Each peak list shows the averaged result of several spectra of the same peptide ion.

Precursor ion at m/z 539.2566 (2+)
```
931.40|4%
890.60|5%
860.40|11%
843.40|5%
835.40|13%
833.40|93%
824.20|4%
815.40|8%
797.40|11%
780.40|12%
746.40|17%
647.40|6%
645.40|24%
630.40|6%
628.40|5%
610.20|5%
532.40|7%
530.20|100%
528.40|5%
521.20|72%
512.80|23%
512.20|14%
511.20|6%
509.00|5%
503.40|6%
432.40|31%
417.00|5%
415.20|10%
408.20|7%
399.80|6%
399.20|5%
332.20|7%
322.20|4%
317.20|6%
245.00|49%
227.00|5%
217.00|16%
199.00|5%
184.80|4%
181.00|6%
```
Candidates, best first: {"DESTNVDVAK": "almost certain"}
PTMs: none; Formula: C43H72N12O20; Calculated monoisotopic mass: 1076.4986 Da; Intensity explained: 61%; Order not fixed by the main ion series: D1-E2, N5-V6
Peak identities:
217.00 a2
227.00 b2-H2O
245.00 b2
317.20 y3
332.20 b3
415.20 b4-H2O or y4-NH3
432.40 y4
530.20 precursor-H2O 2+
645.40 y6
746.40 y7
815.40 y8-H2O
833.40 y8
843.40 b8-NH3
860.40 b8
931.40 b9

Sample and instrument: This sample is of Danio rerio origin. Fragmentation: CID. Fragment masses are of low resolution, good to about 0.5 m/z.